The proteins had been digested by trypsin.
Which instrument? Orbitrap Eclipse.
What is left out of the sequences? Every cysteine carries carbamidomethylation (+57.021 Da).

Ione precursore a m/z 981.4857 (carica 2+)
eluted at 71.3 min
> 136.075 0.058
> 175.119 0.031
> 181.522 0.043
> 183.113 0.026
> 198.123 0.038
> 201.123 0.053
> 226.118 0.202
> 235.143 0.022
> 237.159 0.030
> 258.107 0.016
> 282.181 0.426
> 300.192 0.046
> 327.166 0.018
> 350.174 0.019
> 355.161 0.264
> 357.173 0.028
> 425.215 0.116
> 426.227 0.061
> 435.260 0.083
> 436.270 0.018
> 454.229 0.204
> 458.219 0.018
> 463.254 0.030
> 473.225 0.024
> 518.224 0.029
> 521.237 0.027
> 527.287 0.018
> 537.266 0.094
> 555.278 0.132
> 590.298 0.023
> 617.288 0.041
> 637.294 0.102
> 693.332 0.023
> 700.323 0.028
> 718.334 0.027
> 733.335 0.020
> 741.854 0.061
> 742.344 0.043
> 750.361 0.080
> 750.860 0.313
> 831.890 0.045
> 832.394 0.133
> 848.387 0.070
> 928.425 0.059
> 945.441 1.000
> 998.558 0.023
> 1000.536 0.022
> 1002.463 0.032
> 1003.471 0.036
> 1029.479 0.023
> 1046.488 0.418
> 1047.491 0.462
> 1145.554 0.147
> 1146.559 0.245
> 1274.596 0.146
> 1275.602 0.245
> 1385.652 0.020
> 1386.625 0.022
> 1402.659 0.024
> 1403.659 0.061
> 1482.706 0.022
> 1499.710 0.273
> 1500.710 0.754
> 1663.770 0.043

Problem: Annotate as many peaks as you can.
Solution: 136.075 Imm-Y, 175.119 y1, 183.113 b2-H2O, 198.123 int. PQ-CO, 201.123 b2, 226.118 int. PQ, 258.107 int. QE, 282.181 b3-H2O, 300.192 b3, 355.161 int. PQE, 425.215 y3, 435.260 a4, 454.229 int. PQEV, 463.254 b4, 473.225 y8 2+, 518.224 int. YPQE, 521.237 int. PPNPD, 555.278 int. PQEVT, 637.294 y5, 750.361 y13 2+, 831.890 y14 2+, 848.387 y7, 945.441 y8, 1046.488 y9, 1047.491 y9 isotope, 1145.554 y10, 1274.596 y11, 1402.659 y12, 1499.710 y13

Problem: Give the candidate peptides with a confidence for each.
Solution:
1. ISVYPQEVTPPNPDSYR, high